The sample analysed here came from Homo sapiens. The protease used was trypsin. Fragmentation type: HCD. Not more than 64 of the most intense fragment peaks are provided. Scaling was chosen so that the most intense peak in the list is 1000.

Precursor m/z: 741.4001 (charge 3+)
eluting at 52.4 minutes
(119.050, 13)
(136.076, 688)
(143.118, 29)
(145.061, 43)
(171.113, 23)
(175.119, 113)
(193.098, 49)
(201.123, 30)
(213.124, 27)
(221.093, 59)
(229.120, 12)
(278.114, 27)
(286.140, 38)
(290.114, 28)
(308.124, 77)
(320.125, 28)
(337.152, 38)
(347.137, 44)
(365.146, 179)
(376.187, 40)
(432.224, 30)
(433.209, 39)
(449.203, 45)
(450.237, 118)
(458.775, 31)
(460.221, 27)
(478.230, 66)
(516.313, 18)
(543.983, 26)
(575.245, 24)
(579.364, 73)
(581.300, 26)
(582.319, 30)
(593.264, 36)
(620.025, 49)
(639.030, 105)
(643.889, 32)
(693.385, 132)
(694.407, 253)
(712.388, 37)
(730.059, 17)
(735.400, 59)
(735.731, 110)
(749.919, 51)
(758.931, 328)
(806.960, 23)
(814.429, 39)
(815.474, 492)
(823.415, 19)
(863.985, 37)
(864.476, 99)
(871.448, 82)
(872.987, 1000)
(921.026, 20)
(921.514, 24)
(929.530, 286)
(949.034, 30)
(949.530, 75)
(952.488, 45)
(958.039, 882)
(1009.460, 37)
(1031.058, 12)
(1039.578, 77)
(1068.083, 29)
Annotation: y1 = 175.119; y4 = 516.313; y7^2 = 458.775; y9^2 = 579.364; y10^2 = 643.889; y11^2 = 694.407; y12^2 = 758.931; y13^2 = 815.474; y14^2 = 872.987; y15^2 = 929.530; y16^2 = 958.039; y16^3 = 639.030; y17^2 = 1039.578; y17^3 = 693.385; y18^2 = 1068.083; y18^3 = 712.388; b2 = 145.061; b3 = 308.124; b4 = 365.146; b5 = 478.230; b6 = 593.264; y12-H2O^2 = 749.919; y13-NH3^2 = 806.960; y14-H2O^2 = 863.985; y14-NH3^2 = 864.476; y16-H2O^2 = 949.034; y16-NH3^2 = 949.530; y17-NH3^2 = 1031.058; b3-H2O = 290.114; b4-H2O = 347.137; b5-H2O = 460.221; b6-H2O = 575.245; a4 = 337.152; a5 = 450.237; precursor-H2O^3 = 735.400; precursor-NH3^3 = 735.731; internal GL-CO = 143.118; internal GL = 171.113; internal GY-CO = 193.098; internal LD-CO = 201.123; internal GY = 221.093; internal LD = 229.120; internal GYG = 278.114; internal GLD = 286.140; internal YGLD = 449.203; immonium Y = 136.076
Peptide call: SGYGLDLETELKMLRVIER
Probability: 99%
Modifications: none; Theoretical neutral mass: 2221.1777 Da; Precursor error: +0.4 ppm; Matched intensity: 91%; Backbone bonds with an ion: 13 of 18; Protein match: Probable imidazolonepropionase (AMDHD1, Q96NU7); Taxon: Homo sapiens; Neutral mass: 2221.178 Da